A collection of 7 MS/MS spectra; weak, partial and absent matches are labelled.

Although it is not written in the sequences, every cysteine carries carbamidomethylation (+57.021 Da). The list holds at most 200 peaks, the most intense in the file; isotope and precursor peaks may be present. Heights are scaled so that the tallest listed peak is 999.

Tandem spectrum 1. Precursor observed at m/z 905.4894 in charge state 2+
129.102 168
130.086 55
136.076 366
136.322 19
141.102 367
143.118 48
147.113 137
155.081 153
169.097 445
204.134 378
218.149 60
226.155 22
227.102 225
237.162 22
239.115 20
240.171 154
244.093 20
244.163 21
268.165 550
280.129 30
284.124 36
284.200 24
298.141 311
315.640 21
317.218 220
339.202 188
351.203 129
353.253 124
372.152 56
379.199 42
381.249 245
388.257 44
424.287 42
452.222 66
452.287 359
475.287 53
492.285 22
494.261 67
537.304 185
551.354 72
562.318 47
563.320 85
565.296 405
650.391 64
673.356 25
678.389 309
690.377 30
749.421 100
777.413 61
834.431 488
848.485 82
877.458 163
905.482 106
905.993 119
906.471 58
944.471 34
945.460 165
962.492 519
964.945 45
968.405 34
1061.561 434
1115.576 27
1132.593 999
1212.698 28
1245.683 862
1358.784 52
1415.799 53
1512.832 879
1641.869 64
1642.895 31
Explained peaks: 147.113 (y(1)), 204.134 (y(2)), 317.218 (y(3)), 388.257 (y(4)), 475.287 (y(5)), 562.318 (y(6)), 690.377 (y(7)), 777.413 (y(8)), 834.431 (y(9)), 962.492 (y(10)), 1061.561 (y(11)), 1132.593 (y(12)), 1245.683 (y(13)), 1358.784 (y(14)), 1415.799 (y(15)), 1512.832 (y(16)), 1641.869 (y(17)), 169.097 (b(2)), 298.141 (b(3)), 452.222 (b(5)), 565.296 (b(6)), 678.389 (b(7)), 749.421 (b(8)), 848.485 (b(9)), 129.102 (y(1)-H2O), 130.086 (y(1)-NH3), 673.356 (y(7)-NH3), 944.471 (y(10)-H2O), 945.460 (y(10)-NH3), 1115.576 (y(12)-NH3), 280.129 (b(3)-H2O), 141.102 (a(2)), 537.304 (a(6)), 650.391 (a(7)), 155.081 (internal PG), 227.102 (internal PE), 268.165 (internal PGI), 284.124 (internal EPG), 284.200 (internal GII), 381.249 (internal PGII), 452.287 (internal PGIIA), 494.261 (internal PEPGI), 551.354 (internal PGIIAV)
Candidates:
#1 APEPGIIAVQGSQSSALGK	near certain, 99%
Calculated mass: 1808.9632 Da | Matched intensity: 83% | Cleavages seen: 17 of 18 | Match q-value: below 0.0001 | Taxon: Nitrososphaera viennensis

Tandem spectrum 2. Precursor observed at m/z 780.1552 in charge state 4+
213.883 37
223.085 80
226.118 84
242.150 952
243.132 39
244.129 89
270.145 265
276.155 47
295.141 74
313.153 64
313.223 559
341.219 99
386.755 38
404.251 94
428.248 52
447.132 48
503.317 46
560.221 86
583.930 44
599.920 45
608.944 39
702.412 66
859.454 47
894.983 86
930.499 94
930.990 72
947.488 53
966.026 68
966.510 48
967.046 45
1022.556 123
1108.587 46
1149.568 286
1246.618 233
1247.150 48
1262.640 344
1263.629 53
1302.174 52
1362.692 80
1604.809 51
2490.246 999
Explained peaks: 276.155 (y(2)), 404.251 (y(3)), 503.317 (y(4)), 702.412 (y(6)), 947.488 (y(8)), 1149.568 (y(10)), 1262.640 (y(11)), 1604.809 (y(14)), 859.454 (y(15)^2), 894.983 (y(16)^2), 930.499 (y(17)^2), 966.026 (y(18)^2), 1022.556 (y(19)^2), 2490.246 (y(23)), 1302.174 (y(24)^2), 242.150 (b(3)), 341.219 (b(4)), 428.248 (b(5)), 313.223 (a(4)), 243.132 (internal EL), 244.129 (internal DK), 447.132 (internal SDDE)
Candidates:
#1 ALGVSSISDDELAAALDKVISDNMAQVKEK	near certain, 99%
Calculated mass: 3116.5911 Da | Matched intensity: 74% | Cleavages seen: 18 of 29 | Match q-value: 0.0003 | Taxon: Nitrososphaera viennensis

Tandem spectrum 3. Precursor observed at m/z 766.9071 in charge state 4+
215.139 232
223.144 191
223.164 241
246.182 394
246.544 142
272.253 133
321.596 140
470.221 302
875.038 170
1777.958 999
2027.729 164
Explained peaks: 246.182 (y(2)), 1777.958 (y(16)), 215.139 (b(2))
Candidates:
#1 TIWGFQTGPLWGGFAQYTRLPEVNVVK	toss-up, 60%

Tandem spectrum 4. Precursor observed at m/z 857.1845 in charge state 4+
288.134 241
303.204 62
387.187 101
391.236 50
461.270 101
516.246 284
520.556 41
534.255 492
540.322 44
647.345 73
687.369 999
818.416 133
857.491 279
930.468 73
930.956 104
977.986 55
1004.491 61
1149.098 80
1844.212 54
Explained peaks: 303.204 (y(3)), 461.270 (y(5)), 687.369 (y(7)), 818.416 (y(8)), 1004.491 (y(9)), 930.468 (y(17)^2), 1149.098 (y(22)^2), 534.255 (b(5)), 647.345 (b(6)), 977.986 (y(18)-H2O^2), 288.134 (b(3)-H2O), 516.246 (b(5)-H2O), 387.187 (internal SAID)
Candidates:
#1 FSAIDIPSPNSGPVALSVDRNGNLWMPESAVGK	very likely, 90%
Calculated mass: 3424.7085 Da | Matched intensity: 83% | Cleavages seen: 9 of 32 | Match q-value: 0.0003 | Taxon: Nitrososphaera viennensis

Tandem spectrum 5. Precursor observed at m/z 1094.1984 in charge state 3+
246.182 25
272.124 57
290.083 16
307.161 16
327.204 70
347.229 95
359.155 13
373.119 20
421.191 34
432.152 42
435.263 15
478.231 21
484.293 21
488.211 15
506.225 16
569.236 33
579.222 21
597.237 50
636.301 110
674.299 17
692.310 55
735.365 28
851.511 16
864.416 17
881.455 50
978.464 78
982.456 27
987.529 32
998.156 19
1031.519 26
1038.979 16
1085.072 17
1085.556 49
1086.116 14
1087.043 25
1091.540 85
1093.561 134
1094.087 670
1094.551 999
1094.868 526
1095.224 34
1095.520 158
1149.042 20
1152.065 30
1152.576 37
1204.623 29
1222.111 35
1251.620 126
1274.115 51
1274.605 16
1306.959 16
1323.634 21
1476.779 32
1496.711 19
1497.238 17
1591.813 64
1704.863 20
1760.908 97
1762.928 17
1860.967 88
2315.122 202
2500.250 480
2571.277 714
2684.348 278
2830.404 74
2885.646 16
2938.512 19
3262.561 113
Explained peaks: 246.182 (y(2)), 347.229 (y(3)), 636.301 (y(5)), 735.365 (y(6)), 864.416 (y(7)), 978.464 (y(8)), 1091.540 (y(9)), 1204.623 (y(10)), 2315.122 (y(19)), 1222.111 (y(20)^2), 2500.250 (y(21)), 2571.277 (y(22)), 2684.348 (y(23)), 597.237 (b(5)), 1038.979 (b(18)^2), 1152.065 (b(20)^2), 1149.042 (y(19)-H2O^2), 272.124 (b(3)-H2O), 432.152 (b(4)-H2O), 579.222 (b(5)-H2O), 692.310 (b(6)-H2O), 569.236 (a(5)), 290.083 (internal CE), 421.191 (internal CFL), 1152.576 (b(20)^2+i)
Candidates:
#1 STTCFLAGKEPNEREEINLLNEVCETVK	very likely, 90%
Calculated mass: 3279.5751 Da | Matched intensity: 40% | Cleavages seen: 13 of 27 | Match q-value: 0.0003 | Taxon: Nitrososphaera viennensis

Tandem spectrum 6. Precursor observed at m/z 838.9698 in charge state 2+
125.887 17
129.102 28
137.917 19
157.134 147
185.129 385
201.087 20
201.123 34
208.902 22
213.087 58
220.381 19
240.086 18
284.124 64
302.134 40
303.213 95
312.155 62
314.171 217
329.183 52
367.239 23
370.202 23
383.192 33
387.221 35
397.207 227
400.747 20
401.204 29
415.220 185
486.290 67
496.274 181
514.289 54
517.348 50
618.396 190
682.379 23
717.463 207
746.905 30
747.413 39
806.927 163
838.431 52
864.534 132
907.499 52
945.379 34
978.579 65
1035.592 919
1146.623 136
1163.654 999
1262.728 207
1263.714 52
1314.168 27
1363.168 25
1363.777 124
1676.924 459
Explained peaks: 303.213 (y(2)), 517.348 (y(4)), 618.396 (y(5)), 717.463 (y(6)), 864.534 (y(7)), 978.579 (y(8)), 1035.592 (y(9)), 1163.654 (y(10)), 1262.728 (y(11)), 1363.777 (y(12)), 682.379 (y(12)^2), 746.905 (y(13)^2), 185.129 (b(2)), 314.171 (b(3)), 415.220 (b(4)), 514.289 (b(5)), 129.102 (y(1)-H2O), 1146.623 (y(10)-NH3), 397.207 (b(4)-H2O), 496.274 (b(5)-H2O), 157.134 (a(2)), 486.290 (a(5)), 201.087 (internal AE), 201.123 (internal TV), 284.124 (internal AET-H2O), 302.134 (internal AET), 329.183 (internal TVQ), 401.204 (internal AETV)
Candidates:
#1 LAETVQGNFVTTLRK	near certain, 99%
Calculated mass: 1675.9257 Da | Matched intensity: 80% | Cleavages seen: 11 of 14 | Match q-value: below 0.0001 | Taxon: Nitrososphaera viennensis

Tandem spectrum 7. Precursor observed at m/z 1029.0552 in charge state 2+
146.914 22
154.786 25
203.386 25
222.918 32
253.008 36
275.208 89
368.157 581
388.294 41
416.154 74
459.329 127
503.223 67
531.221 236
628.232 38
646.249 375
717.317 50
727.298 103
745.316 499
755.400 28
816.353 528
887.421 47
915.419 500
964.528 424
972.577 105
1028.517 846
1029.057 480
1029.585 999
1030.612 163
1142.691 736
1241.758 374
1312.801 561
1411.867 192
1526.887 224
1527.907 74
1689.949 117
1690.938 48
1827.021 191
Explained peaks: 275.208 (y(2)), 388.294 (y(3)), 459.329 (y(4)), 972.577 (y(11)), 1142.691 (y(13)), 1241.758 (y(14)), 1312.801 (y(15)), 1411.867 (y(16)), 1526.887 (y(17)), 1689.949 (y(18)), 1827.021 (y(19)), 368.157 (b(3)), 531.221 (b(4)), 646.249 (b(5)), 745.316 (b(6)), 816.353 (b(7)), 915.419 (b(8)), 628.232 (b(5)-H2O), 503.223 (a(4)), 717.317 (a(6)), 887.421 (a(8)), 1029.057 (p^2), 416.154 (internal HYD), 1690.938 (y(18)+i)
Candidates:
#1 TEHYDVAVIGGGSAGLAALKK	near certain, 99%
Calculated mass: 2056.0953 Da | Matched intensity: 69% | Cleavages seen: 11 of 20 | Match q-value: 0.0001 | Taxon: Nitrososphaera viennensis

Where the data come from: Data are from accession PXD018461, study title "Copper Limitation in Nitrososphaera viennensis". The sample material stems from Nitrososphaera viennensis EN76. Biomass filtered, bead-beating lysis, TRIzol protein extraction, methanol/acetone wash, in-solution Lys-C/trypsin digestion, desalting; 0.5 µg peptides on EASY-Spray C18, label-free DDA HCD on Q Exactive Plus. Proteins were subjected to digestion with trypsin. Data were collected on Q Exactive Plus. Where isotope peaks gave a fragment's charge, it was converted to its singly charged m/z.